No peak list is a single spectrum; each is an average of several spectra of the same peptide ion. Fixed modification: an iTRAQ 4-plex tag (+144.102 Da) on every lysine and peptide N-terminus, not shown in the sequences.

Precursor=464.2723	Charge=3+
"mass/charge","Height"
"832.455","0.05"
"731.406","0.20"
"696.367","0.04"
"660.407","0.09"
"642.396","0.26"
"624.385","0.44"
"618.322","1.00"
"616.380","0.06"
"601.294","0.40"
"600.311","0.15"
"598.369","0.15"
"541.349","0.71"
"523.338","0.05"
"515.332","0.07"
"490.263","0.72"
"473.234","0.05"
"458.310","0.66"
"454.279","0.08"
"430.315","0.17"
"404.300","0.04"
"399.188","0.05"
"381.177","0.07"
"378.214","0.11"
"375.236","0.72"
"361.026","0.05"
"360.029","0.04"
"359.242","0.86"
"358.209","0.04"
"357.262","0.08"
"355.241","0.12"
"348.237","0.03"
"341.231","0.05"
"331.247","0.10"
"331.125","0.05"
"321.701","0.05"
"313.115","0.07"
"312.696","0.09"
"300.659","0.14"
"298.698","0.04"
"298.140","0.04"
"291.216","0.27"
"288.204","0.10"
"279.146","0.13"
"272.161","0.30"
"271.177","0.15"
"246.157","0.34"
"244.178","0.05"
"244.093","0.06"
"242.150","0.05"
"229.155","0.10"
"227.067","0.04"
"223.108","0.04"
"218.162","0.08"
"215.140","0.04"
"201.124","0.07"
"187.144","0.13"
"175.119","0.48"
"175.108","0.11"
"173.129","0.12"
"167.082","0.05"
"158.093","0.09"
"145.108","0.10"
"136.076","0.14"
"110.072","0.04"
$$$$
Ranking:
* TIVTTLQDSIR (confident)
Modified residues: only the fixed ones; Formula: C57[13C]3H107N16[15N]O20; Explained intensity: 74%
Interpreted peaks: 618.322 [y5], 359.242 [b2], 375.236 [y3], 490.263 [y4], 541.349 [b4-H2O], 458.310 [b3], 175.119 [y1], 601.294 [y5-NH3], 246.157 [b1], 642.396 [b5-H2O], 731.406 [y6], 430.315 [a3], 271.177 [y2-NH3], 600.311 [y5-H2O], 300.659 [y5-H2O++], 187.144 [int. TL-CO], 173.129 [int. VT-CO], 331.247 [a2], 288.204 [y2], 145.108 [cleaved tag], 158.093 [y1-NH3], 660.407 [b5], 218.162 [a1], 201.124 [int. VT], 313.115 [int. QDS-H2O], 244.093 [int. QD], 331.125 [int. QDS], 242.150 [int. LQ], 832.455 [y7], 473.234 [y4-NH3], 341.231 [b2-H2O], 358.209 [y3-NH3], 215.140 [int. TL]

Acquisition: Sample from Plasmodium falciparum. These are HCD spectra.